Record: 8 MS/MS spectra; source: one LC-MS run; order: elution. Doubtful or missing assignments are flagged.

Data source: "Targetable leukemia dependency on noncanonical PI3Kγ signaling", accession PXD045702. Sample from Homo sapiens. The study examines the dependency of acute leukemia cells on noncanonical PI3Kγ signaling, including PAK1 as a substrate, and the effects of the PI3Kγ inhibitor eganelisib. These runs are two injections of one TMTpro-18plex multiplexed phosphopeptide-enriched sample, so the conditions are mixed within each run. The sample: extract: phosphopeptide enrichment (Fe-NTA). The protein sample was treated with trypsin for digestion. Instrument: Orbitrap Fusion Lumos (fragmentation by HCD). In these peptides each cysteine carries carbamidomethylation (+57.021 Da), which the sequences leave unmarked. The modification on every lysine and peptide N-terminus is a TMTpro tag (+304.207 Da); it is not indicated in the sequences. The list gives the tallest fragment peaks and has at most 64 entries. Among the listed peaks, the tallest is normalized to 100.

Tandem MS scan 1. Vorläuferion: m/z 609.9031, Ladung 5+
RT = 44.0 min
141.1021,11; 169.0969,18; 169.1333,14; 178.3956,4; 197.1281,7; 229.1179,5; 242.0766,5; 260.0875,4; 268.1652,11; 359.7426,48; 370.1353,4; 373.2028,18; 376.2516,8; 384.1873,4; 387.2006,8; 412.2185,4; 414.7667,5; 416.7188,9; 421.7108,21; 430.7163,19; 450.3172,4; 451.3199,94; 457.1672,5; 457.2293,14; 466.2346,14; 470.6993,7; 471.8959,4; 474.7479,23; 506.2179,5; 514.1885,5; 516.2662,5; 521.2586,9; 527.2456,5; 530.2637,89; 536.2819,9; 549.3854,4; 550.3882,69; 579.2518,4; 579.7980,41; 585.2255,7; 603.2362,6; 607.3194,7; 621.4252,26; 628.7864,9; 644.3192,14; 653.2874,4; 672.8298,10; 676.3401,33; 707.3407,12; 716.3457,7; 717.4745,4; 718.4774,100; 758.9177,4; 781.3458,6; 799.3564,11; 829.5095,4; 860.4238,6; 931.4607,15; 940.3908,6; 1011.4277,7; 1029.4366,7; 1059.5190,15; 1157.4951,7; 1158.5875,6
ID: ACAS[+79.9663]PSAQVEGSPVAGSDGSQPAVK, probability 99%
Precursor mass error: +0.7 ppm
Protein: Leucine-rich repeat and WD repeat-containing protein 1 (LRWD1, Q9UFC0)
Fragment annotation: y(4) at 718.4774, y(1) at 451.3199, y(2) at 550.3882, y(4)²⁺ at 359.7426, b(4)-H3PO4 at 676.3401, y(3) at 621.4252, int(PA) at 169.0969, b(7)-H3PO4 at 931.4607, b(8)-H3PO4 at 1059.5190, int(PV-CO) at 169.1333, int(PA-CO) at 141.1021, int(PVA) at 268.1652, b(2) at 536.2819, b(1) at 376.2516, b(7) at 1029.4366, b(7)-H2O at 1011.4277, b(8) at 1157.4951, b(3) at 607.3194, int(PV) at 197.1281, b(6)-H2O at 940.3908, b(6)-H3PO4 at 860.4238, b(9)-H3PO4 at 1158.5875, int(VE) at 229.1179, int(GSD-H2O) at 242.0766, int(PVAGSD) at 527.2456, int(GSD) at 260.0875, int(PVAGS) at 412.2185, y(13)²⁺ at 758.9177, y(5)-NH3 at 829.5095, int(PSAQ) at 384.1873

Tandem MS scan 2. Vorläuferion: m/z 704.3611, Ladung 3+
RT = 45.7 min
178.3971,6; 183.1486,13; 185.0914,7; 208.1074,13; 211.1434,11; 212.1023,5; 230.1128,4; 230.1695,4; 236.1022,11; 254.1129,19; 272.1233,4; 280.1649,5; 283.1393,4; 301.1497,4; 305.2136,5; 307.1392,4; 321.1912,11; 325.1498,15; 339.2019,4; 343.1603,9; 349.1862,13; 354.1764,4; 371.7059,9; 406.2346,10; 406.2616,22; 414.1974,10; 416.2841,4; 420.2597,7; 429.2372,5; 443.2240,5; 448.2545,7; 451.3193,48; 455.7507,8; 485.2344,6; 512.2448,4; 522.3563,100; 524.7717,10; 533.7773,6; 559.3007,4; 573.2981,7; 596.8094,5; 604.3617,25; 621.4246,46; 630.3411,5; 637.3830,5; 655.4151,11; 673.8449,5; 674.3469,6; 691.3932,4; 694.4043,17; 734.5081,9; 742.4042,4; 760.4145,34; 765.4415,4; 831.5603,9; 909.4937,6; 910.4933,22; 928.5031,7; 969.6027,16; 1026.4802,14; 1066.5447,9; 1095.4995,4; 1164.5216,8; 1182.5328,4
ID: TPTSS[+79.9663]PASS[+79.9663]PLVAK, probability 60% / TPTSS[+79.9663]PAS[+79.9663]SPLVAK, probability 35%
Localization is not certain.
Protein: Ribosomal RNA processing protein 1 homolog B (RRP1B, Q14684)
Fragment annotation (best match): y(2) at 522.3563, y(1) at 451.3193, y(3) at 621.4246, b(5)-H3PO4 at 760.4145, b(3) at 604.3617, b(1) at 406.2616, b(7) at 1026.4802, int(PL-CO) at 183.1486, int(PL) at 211.1434, y(5) at 831.5603, y(4) at 734.5081, b(7)-H3PO4 at 928.5031, whole tag at 305.2136, b(4) at 691.3932, b(9)-H3PO4 at 1182.5328, b(8)-H2O at 1095.4995, y(5)²⁺ at 416.2841

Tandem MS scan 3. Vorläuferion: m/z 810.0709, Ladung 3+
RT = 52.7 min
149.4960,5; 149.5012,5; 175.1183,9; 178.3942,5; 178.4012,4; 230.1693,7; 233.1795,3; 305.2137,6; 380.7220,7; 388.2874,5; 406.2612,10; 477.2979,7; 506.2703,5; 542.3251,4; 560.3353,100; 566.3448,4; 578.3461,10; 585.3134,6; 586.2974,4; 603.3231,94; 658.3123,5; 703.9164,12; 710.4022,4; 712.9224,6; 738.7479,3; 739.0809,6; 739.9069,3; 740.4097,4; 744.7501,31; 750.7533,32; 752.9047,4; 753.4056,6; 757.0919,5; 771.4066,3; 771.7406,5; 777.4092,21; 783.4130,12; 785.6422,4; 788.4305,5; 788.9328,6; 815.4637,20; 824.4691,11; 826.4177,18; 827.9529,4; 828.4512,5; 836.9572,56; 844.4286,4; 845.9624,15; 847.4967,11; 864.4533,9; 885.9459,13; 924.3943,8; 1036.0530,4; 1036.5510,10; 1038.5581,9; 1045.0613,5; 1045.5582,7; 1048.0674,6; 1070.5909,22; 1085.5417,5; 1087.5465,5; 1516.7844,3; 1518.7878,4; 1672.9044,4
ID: TAT[+79.9663]PPGYKPGS[+79.9663]PPSFR, probability 99%
Precursor mass error: +0.9 ppm
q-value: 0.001
Protein: Atrophin-1 (ATN1, P54259)
Fragment annotation: b(3)-H3PO4 at 560.3353, y(5) at 603.3231, y(13)-H3PO4²⁺ at 836.9572, precursor-H3PO4³⁺ at 777.4092, y(8)-H3PO4 at 826.4177, y(13)²⁺ at 885.9459, b(8)-H3PO4²⁺ at 703.9164, int(PPGYK) at 847.4967, b(1) at 406.2612, b(11)-H3PO4²⁺ at 864.4533, y(1) at 175.1183, y(8) at 924.3943, b(2) at 477.2979, whole tag at 305.2137, y(12)-H3PO4²⁺ M+1 at 788.9328, b(8)²⁺ M+1 at 753.4056, y(5)-H2O at 585.3134, y(12)-H3PO4²⁺ at 788.4305, y(4) at 506.2703, b(3) at 658.3123, y(11)-H3PO4²⁺ M+1 at 740.4097, b(8)²⁺ at 752.9047, y(13)-H3PO4 at 1672.9044, y(5)-NH3 at 586.2974, y(11)-H3PO4²⁺ at 739.9069

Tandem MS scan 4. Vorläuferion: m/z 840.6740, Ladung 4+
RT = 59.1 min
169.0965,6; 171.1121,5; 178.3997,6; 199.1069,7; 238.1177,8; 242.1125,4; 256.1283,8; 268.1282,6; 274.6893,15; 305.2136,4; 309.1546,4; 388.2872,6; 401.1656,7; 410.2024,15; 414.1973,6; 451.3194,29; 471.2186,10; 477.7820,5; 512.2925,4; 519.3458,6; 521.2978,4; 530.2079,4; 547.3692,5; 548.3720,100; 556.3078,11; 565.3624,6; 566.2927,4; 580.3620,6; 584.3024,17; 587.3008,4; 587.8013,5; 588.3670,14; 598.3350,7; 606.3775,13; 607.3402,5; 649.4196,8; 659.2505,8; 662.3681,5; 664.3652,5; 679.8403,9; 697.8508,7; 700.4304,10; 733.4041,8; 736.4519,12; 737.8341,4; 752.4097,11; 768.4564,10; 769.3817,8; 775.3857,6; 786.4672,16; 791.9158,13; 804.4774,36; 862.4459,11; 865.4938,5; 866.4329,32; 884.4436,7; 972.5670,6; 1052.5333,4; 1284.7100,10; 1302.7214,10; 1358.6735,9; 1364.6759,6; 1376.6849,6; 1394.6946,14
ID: TLSPT[+79.9663]PASATAPTSQGIPTSDEESTPK, probability 45% / TLS[+79.9663]PTPASATAPTSQGIPTSDEESTPK, probability 30% / TLSPTPAS[+79.9663]ATAPTSQGIPTSDEESTPK, probability 15%
Localization is not certain.
Protein: Inner centromere protein (INCENP, Q9NQS7)
Fragment annotation (best match): y(2) at 548.3720, b(5)-H2O at 866.4329, y(1) at 451.3194, int(PTSQGI) at 584.3024, b(5)-H3PO4 at 786.4672, y(2)²⁺ at 274.6893, b(3)-H2O at 588.3670, y(10) at 1394.6946, b(3) at 606.3775, y(4) at 736.4519, int(PTSQG) at 471.2186, b(11)-H3PO4 at 1284.7100, int(PAS-H2O) at 238.1177, int(PTSDEE) at 659.2505, int(PAS) at 256.1283, y(3) at 649.4196, int(PTSD) at 401.1656, y(10)²⁺ at 697.8508, b(5) at 884.4436, int(PT) at 199.1069, int(PTSQ) at 414.1973, b(11)-H2O at 1364.6759, b(2) at 519.3458, int(PA) at 169.0965, y(10)-H2O at 1376.6849, y(5) at 865.4938, int(GI) at 171.1121, b(7) at 1052.5333, whole tag at 305.2136, int(PTSDE) at 530.2079

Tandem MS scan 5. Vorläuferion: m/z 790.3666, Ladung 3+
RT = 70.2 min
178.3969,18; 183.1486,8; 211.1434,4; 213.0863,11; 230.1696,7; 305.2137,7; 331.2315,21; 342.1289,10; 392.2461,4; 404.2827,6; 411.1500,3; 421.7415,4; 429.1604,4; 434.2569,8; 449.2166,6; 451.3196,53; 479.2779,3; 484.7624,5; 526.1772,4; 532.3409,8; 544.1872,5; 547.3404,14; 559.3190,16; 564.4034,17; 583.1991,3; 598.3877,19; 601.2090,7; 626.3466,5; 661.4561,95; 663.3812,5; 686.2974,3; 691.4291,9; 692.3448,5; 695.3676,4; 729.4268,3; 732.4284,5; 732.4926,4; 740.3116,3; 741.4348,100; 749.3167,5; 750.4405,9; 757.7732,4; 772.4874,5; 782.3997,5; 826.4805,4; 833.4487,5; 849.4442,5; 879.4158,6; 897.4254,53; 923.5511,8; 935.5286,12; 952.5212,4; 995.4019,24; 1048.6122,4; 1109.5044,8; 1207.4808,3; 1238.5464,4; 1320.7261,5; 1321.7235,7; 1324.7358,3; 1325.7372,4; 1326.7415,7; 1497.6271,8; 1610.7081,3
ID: VQMTS[+79.9663]PSSTGS[+79.9663]PM[+15.9949]FK, probability 60% / VQMT[+79.9663]SPSSTGS[+79.9663]PM[+15.9949]FK, probability 10%
Localization is not certain.
Fragment annotation (best match): y(1) at 451.3196, y(2) at 598.3877, b(2) at 532.3409, whole tag at 305.2137, b(1) at 404.2827, y(6)-H3PO4²⁺ at 484.7624, b(5)-H3PO4 at 833.4487, b(3) at 663.3812, y(4)²⁺ at 421.7415

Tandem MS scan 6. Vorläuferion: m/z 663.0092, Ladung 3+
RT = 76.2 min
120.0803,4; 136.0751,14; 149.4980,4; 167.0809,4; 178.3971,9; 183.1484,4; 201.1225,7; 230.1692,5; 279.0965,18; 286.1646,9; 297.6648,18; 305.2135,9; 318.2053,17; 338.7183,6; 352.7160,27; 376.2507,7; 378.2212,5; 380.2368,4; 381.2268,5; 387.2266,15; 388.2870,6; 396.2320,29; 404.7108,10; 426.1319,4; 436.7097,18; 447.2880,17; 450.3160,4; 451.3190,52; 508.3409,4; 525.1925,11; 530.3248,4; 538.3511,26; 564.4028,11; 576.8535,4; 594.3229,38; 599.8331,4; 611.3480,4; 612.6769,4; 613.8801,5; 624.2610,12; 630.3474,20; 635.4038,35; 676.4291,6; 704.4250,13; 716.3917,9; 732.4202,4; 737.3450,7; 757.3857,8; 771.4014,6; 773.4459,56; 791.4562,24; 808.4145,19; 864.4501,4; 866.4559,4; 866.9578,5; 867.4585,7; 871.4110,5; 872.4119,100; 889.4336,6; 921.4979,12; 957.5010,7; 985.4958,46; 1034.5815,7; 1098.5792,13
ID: AAM[+15.9949]YDIISS[+79.9663]PSK, probability 99%
Precursor mass error: +1.4 ppm
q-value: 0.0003
Protein: Nipped-B-like protein (NIPBL, Q6KC79)
Fragment annotation: b(5) at 872.4119, y(1) at 451.3190, b(6) at 985.4958, b(3) at 594.3229, y(3) at 635.4038, y(5)-H3PO4²⁺ at 396.2320, y(4)-H3PO4²⁺ at 352.7160, y(2) at 538.3511, y(5)-H3PO4 at 791.4562, precursor-H3PO4³⁺ at 630.3474, b(5)-CH4SO at 808.4145, int(YD) at 279.0965, y(5)-NH3²⁺ at 436.7097, y(3)²⁺ at 318.2053, b(2) at 447.2880, Y immonium at 136.0751, y(4)-H3PO4 at 704.4250, b(7) at 1098.5792, b(6)-CH4SO at 921.4979, whole tag at 305.2135, b(4) at 757.3857, a(6) at 957.5010, b(7)-CH4SO at 1034.5815, b(1) at 376.2507, int(IS) at 201.1225, y(5) at 889.4336, b(3)-CH4SO at 530.3248, int(M[+15.9949]YD) at 426.1319

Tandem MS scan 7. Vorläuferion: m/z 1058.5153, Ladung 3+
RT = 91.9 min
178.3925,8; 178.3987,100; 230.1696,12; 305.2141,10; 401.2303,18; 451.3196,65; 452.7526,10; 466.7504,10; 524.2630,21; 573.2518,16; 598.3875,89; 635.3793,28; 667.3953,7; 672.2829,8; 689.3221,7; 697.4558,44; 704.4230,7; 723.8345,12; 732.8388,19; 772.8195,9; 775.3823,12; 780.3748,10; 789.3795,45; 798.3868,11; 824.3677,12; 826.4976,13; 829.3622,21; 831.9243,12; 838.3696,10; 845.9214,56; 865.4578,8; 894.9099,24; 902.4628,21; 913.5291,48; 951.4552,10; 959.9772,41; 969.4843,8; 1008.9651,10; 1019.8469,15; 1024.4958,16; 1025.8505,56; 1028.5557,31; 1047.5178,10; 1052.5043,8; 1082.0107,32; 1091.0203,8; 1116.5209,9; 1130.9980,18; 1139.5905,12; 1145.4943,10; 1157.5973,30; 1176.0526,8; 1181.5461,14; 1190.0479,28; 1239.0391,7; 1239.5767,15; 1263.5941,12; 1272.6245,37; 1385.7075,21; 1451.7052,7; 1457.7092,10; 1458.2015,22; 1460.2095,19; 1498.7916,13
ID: SSRPS[+79.9663]MDSEGGSLLLDEDSEVFK, probability 90% / S[+79.9663]SRPSMDSEGGSLLLDEDSEVFK, probability 5%
Localization is not certain.
Precursor mass error: +3.4 ppm
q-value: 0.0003
Protein: PDZ and LIM domain protein 2 (PDLIM2, Q96JY6)
Fragment annotation (best match): y(2) at 598.3875, y(1) at 451.3196, precursor-H3PO4³⁺ at 1025.8505, b(14)-H3PO4²⁺ at 845.9214, y(5) at 913.5291, b(13)-H3PO4²⁺ at 789.3795, y(3) at 697.4558, b(16)-H3PO4²⁺ at 959.9772, y(8) at 1272.6245, b(18)-H3PO4²⁺ at 1082.0107, y(6) at 1028.5557, y(7) at 1157.5973, b(3) at 635.3793, b(20)-H3PO4²⁺ at 1190.0479, b(14)²⁺ at 894.9099, b(7)-H3PO4²⁺ at 524.2630, b(15)-H3PO4²⁺ at 902.4628, y(9) at 1385.7075, b(13)-H2O²⁺ at 829.3622, b(12)-H3PO4²⁺ at 732.8388, b(5)-H3PO4²⁺ at 401.2303, b(18)²⁺ at 1130.9980, b(7)²⁺ at 573.2518, b(17)-H3PO4²⁺ at 1024.4958, b(21)-H3PO4²⁺ at 1239.5767, y(10) at 1498.7916, y(4) at 826.4976, y(7)-H2O at 1139.5905, b(9)-H3PO4 at 1263.5941, b(7) at 1145.4943, b(15)²⁺ at 951.4552, b(6)-H3PO4²⁺ at 466.7504, b(7)-H3PO4 at 1047.5178, b(13)²⁺ at 838.3696, b(16)²⁺ at 1008.9651, whole tag at 305.2141, b(12)-H2O²⁺ at 772.8195, b(9)-H2O²⁺ at 672.2829, precursor-H2O³⁺ at 1052.5043, b(20)²⁺ at 1239.0391, b(11)-H3PO4²⁺ at 689.3221

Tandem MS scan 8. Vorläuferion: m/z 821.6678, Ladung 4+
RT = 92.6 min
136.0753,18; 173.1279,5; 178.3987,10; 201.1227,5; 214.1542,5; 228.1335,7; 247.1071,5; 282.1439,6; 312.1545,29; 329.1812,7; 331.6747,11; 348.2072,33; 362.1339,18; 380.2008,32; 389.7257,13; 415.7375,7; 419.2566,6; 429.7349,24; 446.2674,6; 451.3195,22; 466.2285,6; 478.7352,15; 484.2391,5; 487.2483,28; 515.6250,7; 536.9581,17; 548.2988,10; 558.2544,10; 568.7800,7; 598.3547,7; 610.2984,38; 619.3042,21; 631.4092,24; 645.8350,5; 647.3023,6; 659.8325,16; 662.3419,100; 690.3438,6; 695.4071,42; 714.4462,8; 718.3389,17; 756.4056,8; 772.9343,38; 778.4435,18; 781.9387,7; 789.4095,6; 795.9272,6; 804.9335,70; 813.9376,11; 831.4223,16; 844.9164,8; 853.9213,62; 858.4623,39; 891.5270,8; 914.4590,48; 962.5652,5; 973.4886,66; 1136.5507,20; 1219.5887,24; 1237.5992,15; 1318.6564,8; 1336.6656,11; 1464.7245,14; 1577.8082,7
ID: NENPVDYTVQIPPSTTYAIT[+79.9663]PM[+15.9949]K, probability 99%
Precursor mass error: +1.2 ppm
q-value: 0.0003
Protein: Interleukin enhancer-binding factor 3 (ILF3, Q12906)
Fragment annotation: b(3) at 662.3419, y(12)-H3PO4²⁺ at 804.9335, b(6) at 973.4886, y(12)²⁺ at 853.9213, y(3) at 695.4071, b(5) at 858.4623, y(3)²⁺ at 348.2072, int(PVD) at 312.1545, b(8)-H2O at 1219.5887, y(3)-CH4SO at 631.4092, y(1) at 451.3195, b(7) at 1136.5507, Y immonium at 136.0753, y(4)-H3PO4 at 778.4435, b(8) at 1237.5992, b(10) at 1464.7245, y(4)-H3PO4²⁺ at 389.7257, b(9) at 1336.6656, b(2) at 548.2988, y(12)-H2O²⁺ at 844.9164, y(11)-H3PO4²⁺ at 756.4056, y(5)-H3PO4 at 891.5270, b(9)-H2O at 1318.6564, b(11) at 1577.8082, int(VQ) at 228.1335, int(TVQ) at 329.1812, y(2) at 598.3547, int(PPSTTY) at 647.3023, b(1) at 419.2566, y(5)-H3PO4²⁺ at 446.2674, int(PPS) at 282.1439, int(PPSTT) at 484.2391, int(TV-CO) at 173.1279, int(TV) at 201.1227, y(6)-H3PO4 at 962.5652